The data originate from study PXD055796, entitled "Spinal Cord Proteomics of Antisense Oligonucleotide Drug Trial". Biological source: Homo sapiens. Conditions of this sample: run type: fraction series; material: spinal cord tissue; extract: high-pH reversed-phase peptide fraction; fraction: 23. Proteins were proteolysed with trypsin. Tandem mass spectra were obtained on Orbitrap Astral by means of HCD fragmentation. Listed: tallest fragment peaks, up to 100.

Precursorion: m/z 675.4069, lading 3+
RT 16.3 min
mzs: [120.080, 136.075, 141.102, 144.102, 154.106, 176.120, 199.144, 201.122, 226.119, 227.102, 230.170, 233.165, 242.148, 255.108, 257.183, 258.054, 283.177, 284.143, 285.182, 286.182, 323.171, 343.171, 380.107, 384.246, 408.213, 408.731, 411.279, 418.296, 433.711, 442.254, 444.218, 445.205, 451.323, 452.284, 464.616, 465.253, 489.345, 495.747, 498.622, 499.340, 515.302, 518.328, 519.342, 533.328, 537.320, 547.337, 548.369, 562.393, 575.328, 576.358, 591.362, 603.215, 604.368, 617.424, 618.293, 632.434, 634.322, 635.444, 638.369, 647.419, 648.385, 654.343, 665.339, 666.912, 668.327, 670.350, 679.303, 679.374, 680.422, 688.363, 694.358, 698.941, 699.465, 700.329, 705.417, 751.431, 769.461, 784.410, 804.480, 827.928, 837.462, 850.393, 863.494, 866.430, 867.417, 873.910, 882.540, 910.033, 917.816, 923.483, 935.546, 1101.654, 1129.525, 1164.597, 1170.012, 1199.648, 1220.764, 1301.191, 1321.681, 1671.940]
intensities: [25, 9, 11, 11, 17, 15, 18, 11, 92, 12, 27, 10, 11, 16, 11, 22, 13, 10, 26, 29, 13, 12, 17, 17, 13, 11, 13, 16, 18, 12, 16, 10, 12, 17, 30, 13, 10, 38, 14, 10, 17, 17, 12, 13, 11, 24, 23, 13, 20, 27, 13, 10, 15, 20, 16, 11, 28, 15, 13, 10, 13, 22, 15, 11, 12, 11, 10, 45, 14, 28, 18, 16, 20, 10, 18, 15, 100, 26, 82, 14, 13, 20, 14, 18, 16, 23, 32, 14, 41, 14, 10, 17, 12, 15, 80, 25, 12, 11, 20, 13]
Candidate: [TMTpro]-ITEGVPQLLIVLTAD[Dehydrated]R
Assignment confidence: 0.85
Runners-up: other (0.15)
Modified residues: a TMTpro tag on the N-terminus and dehydration on D15 | Calculated mass: 2023.2002 Da | Precursor error: -0.7 ppm | Explained intensity: 17% | Cleavages seen: 9 of 15 | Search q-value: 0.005 | Order not fixed by the main ion series: P6-L8, I10-L12, A14-R16
Identified fragments: y7 at 769.461, b5 at 804.480, y8 at 882.540, b4 at 705.417, y4 at 444.218, b1 at 418.296, y2-NH3 at 255.108, y6-H2O at 638.369, b3 at 648.385, y3 at 343.171, b2 at 519.342